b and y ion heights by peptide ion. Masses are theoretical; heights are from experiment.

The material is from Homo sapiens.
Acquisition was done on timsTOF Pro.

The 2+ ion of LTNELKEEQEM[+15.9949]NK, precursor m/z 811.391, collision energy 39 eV
```
261.156   43 = y2,
329.182   52 = b3,
408.191   79 = y3,
458.225   43 = b4,
537.234   48 = y4,
571.309   77 = b5,
665.292   39 = y5,
699.404   7 = b6,
794.335   39 = y6,
828.446   42 = b7,
923.378   100 = y7,
957.489   26 = b8,
1051.472   35 = y8,
1085.547   8 = b9,
1164.557   8 = y9,
1293.599   41 = y10
```

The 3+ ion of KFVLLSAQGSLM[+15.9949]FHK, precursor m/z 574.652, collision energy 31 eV
```
276.171   43 = b2,
375.239   15 = b3,
431.240   39 = y3,
482.239   31 = y8²⁺,
488.323   56 = b4,
561.274   36 = y10²⁺,
578.276   100 = y4,
601.407   32 = b5,
617.816   46 = y11²⁺,
674.358   29 = y12²⁺,
688.439   42 = b6,
723.892   41 = y13²⁺,
759.476   37 = b7,
778.392   33 = y6,
835.413   28 = y7,
963.472   32 = y8,
1034.509   17 = y9,
1121.541   16 = y10
```

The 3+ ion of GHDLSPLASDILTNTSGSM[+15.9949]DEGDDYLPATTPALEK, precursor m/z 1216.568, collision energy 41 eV
```
510.231   22 = b5,
557.329   100 = y5,
658.377   28 = y6,
720.367   37 = b7,
791.405   47 = b8,
811.905   20 = b16²⁺,
878.437   24 = b9,
927.515   39 = y9,
941.425   29 = y17²⁺,
993.464   41 = b10,
1013.452   45 = y19²⁺,
1014.963   30 = b20²⁺,
1056.968   49 = y20²⁺,
1107.491   33 = y21²⁺,
1164.513   52 = y22²⁺,
1165.508   34 = b23²⁺,
1215.037   33 = y23²⁺,
1219.632   27 = b12,
1223.022   33 = b24²⁺,
1271.579   45 = y24²⁺,
1304.553   41 = b25²⁺,
1361.095   39 = b26²⁺,
1433.716   45 = y13,
1434.722   32 = b14,
1546.188   42 = b30²⁺,
1569.737   38 = y30²⁺
```

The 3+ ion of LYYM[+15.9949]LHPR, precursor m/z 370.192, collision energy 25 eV
```
272.172   100 = y2,
335.179   54 = y5²⁺,
409.231   44 = y3,
419.202   44 = b6²⁺,
522.315   93 = y4,
669.350   19 = y5,
832.413   27 = y6
```

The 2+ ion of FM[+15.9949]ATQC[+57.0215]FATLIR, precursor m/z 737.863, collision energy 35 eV
```
288.203   86 = y2,
295.111   63 = b2,
366.148   82 = b3,
467.196   100 = b4,
502.335   63 = y4,
720.440   18 = y6,
880.471   68 = y7,
1008.530   37 = y8,
1109.577   18 = y9
```

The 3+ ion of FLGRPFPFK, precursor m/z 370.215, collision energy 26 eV
```
261.160   63 = b2,
294.181   96 = y2,
391.234   46 = y3,
424.742   74 = y7²⁺,
474.282   75 = b4,
538.302   71 = y4,
571.335   100 = b5,
635.355   45 = y5,
718.404   75 = b6
```

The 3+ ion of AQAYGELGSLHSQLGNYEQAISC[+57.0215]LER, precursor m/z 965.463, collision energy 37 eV
```
271.140   70 = b3,
434.203   28 = b4,
491.225   24 = b5,
577.276   31 = y4,
620.267   24 = b6,
634.801   52 = y10²⁺,
664.308   48 = y5,
733.352   10 = b7,
777.392   49 = y6,
790.373   19 = b8,
813.897   73 = b16²⁺,
848.429   55 = y7,
952.950   48 = y16²⁺,
959.950   100 = b18²⁺,
976.488   37 = y8,
990.489   10 = b10,
1105.531   24 = y9,
1231.092   42 = y22²⁺,
1312.624   30 = y23²⁺
```

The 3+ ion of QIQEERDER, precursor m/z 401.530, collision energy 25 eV
```
288.148   62 = y4²⁺,
304.162   66 = y2,
352.670   85 = y5²⁺,
370.208   53 = b3,
417.191   36 = y6²⁺,
419.188   57 = y3,
481.220   100 = y7²⁺,
499.251   22 = b4,
514.736   38 = b8²⁺,
537.762   36 = y8²⁺,
575.290   7 = y4,
833.375   5 = y6
```

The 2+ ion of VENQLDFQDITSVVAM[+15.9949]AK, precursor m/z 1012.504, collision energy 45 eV
```
229.118   61 = b2,
343.161   50 = b3,
365.185   75 = y3,
436.222   90 = y4,
471.220   91 = b4,
535.291   44 = y5,
584.304   60 = b5,
634.359   51 = y6,
699.331   100 = b6,
721.391   59 = y7,
822.439   59 = y8,
846.399   65 = b7,
935.523   50 = y9,
974.458   44 = b8,
1050.550   69 = y10,
1178.609   21 = y11,
1202.569   25 = b10,
1303.616   49 = b11,
1325.677   24 = y12,
1440.704   10 = y13
```

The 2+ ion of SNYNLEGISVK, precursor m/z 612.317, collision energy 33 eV
```
202.082   35 = b2,
246.181   28 = y2,
333.213   41 = y3,
365.146   28 = b3,
446.297   32 = y4,
479.188   38 = b4,
503.319   44 = y5,
592.273   29 = b5,
632.361   100 = y6,
721.315   35 = b6,
745.445   87 = y7,
778.337   19 = b7,
859.488   84 = y8,
891.421   27 = b8,
1022.552   43 = y9
```

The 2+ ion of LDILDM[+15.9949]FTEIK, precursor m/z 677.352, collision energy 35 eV
```
229.118   28 = b2,
260.197   19 = y2,
342.202   82 = b3,
389.239   24 = y3,
455.286   21 = b4,
490.287   76 = y4,
570.313   9 = b5,
637.356   49 = y5,
717.349   8 = b6,
784.391   68 = y6,
899.418   88 = y7,
1012.502   100 = y8,
1094.507   9 = b9,
1125.586   15 = y9,
1240.613   22 = y10
```